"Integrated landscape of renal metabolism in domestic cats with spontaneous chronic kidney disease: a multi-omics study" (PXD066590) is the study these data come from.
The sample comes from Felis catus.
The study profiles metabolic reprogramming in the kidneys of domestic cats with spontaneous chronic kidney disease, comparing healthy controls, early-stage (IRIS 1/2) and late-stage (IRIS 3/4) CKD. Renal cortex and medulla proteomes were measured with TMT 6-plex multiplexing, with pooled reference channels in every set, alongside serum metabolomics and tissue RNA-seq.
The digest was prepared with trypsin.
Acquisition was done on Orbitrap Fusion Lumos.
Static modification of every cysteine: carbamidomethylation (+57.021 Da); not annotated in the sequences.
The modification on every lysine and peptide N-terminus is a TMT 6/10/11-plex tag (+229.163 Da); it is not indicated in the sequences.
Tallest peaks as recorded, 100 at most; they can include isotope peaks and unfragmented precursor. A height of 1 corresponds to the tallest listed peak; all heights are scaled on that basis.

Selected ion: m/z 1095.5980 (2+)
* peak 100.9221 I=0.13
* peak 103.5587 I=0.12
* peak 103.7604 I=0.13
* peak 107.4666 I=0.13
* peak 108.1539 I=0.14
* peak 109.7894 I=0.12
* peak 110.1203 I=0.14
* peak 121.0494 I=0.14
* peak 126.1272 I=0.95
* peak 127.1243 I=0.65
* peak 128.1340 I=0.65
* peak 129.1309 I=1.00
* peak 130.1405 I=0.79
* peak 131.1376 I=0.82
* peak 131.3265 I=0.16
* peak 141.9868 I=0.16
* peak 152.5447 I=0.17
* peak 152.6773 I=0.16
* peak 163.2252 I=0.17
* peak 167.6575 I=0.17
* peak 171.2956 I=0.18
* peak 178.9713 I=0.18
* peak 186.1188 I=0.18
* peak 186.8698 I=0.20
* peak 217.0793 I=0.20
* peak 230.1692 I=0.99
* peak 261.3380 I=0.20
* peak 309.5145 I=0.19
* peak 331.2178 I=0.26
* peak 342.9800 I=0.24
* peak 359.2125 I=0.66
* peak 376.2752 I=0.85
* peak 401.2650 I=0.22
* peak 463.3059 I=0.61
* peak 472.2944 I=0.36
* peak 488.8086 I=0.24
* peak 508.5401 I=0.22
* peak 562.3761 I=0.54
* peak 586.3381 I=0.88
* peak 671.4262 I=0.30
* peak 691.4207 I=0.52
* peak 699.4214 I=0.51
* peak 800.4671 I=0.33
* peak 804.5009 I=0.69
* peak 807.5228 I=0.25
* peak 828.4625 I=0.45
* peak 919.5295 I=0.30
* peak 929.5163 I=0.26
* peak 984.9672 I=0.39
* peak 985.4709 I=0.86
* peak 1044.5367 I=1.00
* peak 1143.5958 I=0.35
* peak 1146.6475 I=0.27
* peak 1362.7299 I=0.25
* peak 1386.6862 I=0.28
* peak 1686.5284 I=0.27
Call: ELNLETDVQDIEVSK
Confidence in the match: 0.99
Modifications: only the fixed ones
Formula: C89[13C]8H162N20[15N]2O34
Calculated mass: 2189.1833 Da
Error: -0.8 ppm
Intensity explained: 73%
Backbone bonds with an ion: 14 of 14
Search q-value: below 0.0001
Protein match: Plasminogen (PLG, A0ABI7ZLQ3)
Species: Felis catus
What each peak is:
126.1272,reporter ion
127.1243,reporter ion
128.1340,reporter ion
129.1309,reporter ion
130.1405,reporter ion
131.1376,reporter ion
217.0793,int(TD)
230.1692,cleaved tag
331.2178,a1
359.2125,b1
376.2752,y1
463.3059,y2
472.2944,b2
562.3761,y3
586.3381,b3
671.4262,a4
691.4207,y4
699.4214,b4
800.4671,a5
804.5009,y5
828.4625,b5
919.5295,y6
929.5163,b6
1044.5367,b7
1143.5958,b8
1146.6475,y8
1362.7299,y10
1386.6862,b10